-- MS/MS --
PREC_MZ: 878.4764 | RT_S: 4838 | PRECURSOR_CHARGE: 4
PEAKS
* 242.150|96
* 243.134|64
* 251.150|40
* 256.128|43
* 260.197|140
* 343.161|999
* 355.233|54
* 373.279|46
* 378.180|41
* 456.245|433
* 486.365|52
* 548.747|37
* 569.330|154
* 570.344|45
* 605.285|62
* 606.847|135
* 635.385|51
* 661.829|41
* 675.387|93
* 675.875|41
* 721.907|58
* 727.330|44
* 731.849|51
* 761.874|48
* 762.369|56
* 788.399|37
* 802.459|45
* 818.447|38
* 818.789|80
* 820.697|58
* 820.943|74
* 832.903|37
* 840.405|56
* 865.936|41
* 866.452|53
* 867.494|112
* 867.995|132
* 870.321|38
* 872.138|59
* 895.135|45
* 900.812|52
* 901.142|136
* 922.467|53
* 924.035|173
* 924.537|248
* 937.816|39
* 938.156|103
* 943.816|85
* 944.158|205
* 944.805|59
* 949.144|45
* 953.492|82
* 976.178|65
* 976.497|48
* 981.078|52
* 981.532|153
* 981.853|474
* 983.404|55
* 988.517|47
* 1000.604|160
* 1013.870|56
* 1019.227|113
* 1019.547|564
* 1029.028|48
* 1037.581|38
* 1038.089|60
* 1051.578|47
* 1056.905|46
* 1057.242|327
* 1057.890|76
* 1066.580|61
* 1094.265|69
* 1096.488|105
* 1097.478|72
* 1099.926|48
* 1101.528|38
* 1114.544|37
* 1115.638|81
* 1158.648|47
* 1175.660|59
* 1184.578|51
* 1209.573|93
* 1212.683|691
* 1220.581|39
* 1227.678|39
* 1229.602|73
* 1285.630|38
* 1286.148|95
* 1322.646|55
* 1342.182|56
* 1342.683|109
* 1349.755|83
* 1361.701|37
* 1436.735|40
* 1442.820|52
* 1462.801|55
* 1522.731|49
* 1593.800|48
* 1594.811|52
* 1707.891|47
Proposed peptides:
1. DVQIILESC[Carbamidomethyl]HNQNILGTILHPN[Deamidated]GNITELLLK - 0.99
Modified residues: carbamidomethylation on C9 and deamidation on N22 | Formula: C154H256N42O49S | Share of listed intensity explained: 51% | From protein: Staphylococcal nuclease domain-containing protein 1 (SND1, Q7KZF4) | Organism: Homo sapiens | Precursor neutral mass: 3509.876 Da | Order not shown by the fragments: D1-Q3, S8-C9, N11-I14, G16-L19, G23-E27, L30-K31
Ion assignments: 242.15 int. QI, 243.13 int. LE, 251.15 int. LH, 260.20 y2, 343.16 b3, 355.23 int. QII, 373.28 y3, 456.25 b4, 486.37 y4, 569.33 b5, 606.85 y11++, 818.45 y22+++, 818.79 y22+++ isotope, 832.90 b14++, 867.49 y16++, 868.00 y16++ isotope, 900.81 y24+++, 901.14 y24+++ isotope, 924.04 y17++, 924.54 y17++ isotope, 943.82 y25+++, 944.16 y25+++ isotope, 981.53 y26+++, 1000.60 y9, 1019.23 y27+++, 1056.91 y28+++, 1115.64 y10, 1158.65 y21++, 1212.68 y11, 1342.18 y24-NH3++, 1342.68 y24-NH3++ isotope, 1349.76 y12

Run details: Sample: Homo sapiens. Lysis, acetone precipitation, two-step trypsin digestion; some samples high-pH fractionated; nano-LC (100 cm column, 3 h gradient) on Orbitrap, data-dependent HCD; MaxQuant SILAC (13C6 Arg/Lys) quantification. The sample: strain: HCA2-hTert; material: primary fibroblasts; genotype: ATG7 knockout; treatment: heavy SILAC labeling (13C6 Arg, 13C6 Lys); time: 2 days of labeling; medium: SILAC MEM with 15% dialyzed FBS; setting: confluent quiescent culture. Enzymatic digestion was performed using trypsin. The spectra were recorded with HCD fragmentation.